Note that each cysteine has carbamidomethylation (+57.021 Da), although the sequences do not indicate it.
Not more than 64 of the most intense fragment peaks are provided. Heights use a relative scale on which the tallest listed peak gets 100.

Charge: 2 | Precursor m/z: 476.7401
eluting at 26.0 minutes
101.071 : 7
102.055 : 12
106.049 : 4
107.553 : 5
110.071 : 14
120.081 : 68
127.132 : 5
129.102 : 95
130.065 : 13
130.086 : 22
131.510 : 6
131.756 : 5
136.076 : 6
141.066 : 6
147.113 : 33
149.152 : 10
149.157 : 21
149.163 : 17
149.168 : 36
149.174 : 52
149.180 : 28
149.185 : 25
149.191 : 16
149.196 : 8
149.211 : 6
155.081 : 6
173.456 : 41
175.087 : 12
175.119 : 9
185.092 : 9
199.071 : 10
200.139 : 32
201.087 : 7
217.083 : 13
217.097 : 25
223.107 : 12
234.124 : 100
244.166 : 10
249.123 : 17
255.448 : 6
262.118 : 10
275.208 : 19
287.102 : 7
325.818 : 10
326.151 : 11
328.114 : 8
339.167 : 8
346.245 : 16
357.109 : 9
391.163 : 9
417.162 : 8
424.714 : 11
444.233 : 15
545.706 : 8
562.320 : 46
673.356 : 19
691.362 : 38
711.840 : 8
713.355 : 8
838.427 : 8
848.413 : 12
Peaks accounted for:
Imm-E: 102.055
Imm-F: 120.081
y1-H2O: 129.102
y1-NH3: 130.086
y1: 147.113
a2: 234.124
b2: 262.118
y2: 275.208
y3: 346.245
b3: 391.163
int ESEA: 417.162
y5: 562.320
y6-H2O: 673.356
y6: 691.362
y7: 838.427
Call: NFESEAKK (99%)
Elemental formula: C41H65N11O15 | Theoretical neutral mass: 951.4662 Da | Precursor mass error: -0.5 ppm | Matched intensity: 45% | Bonds covered: 6 of 7 | Neutral mass: 951.466 Da

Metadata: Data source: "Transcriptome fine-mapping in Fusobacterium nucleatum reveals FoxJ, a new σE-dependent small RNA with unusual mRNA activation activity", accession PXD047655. The sample was sourced from Fusobacterium nucleatum subsp. nucleatum ATCC 23726. Conditions of this sample: strain: ATCC 23726; material: cells; genome: NZ_CP028109.1. The protease used was trypsin. Data were collected with HCD fragmentation on Orbitrap Fusion.